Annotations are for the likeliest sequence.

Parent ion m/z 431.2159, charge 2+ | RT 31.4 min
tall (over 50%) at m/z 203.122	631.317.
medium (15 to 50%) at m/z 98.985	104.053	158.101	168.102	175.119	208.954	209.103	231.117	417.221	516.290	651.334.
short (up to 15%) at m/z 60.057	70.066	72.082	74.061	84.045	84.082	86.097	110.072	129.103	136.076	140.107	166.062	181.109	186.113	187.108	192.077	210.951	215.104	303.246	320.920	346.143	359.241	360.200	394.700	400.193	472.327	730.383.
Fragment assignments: y(1) +R at 175.119, y(3) +GQ at 360.200, y(4) +G at 417.221, y(5) +V at 516.290, y(6) +D at 631.317, y(7) +V at 730.383, b(2) +MV at 231.117, b(3) +D at 346.143, y(4)-17 at 400.193, a(2) at 203.122, VD-28 internal at 187.108, VD internal at 215.104, V immonium at 72.082, Q-17 immonium at 84.045, M immonium at 104.053
Candidate sequences:
- MVDVGGQR | 99%
PTMs: none
Calculated monoisotopic mass: 860.4174 Da
Precursor error: -0.2 ppm
Bond coverage: 6 of 7

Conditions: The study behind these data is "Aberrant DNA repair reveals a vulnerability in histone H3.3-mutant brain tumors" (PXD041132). Source organism: Homo sapiens. Sample conditions: strain: U2OS; material: cells (histone gel bands from total extract). Protein cleavage by trypsin. Acquisition details: instrument Q Exactive HF, fragmentation HCD.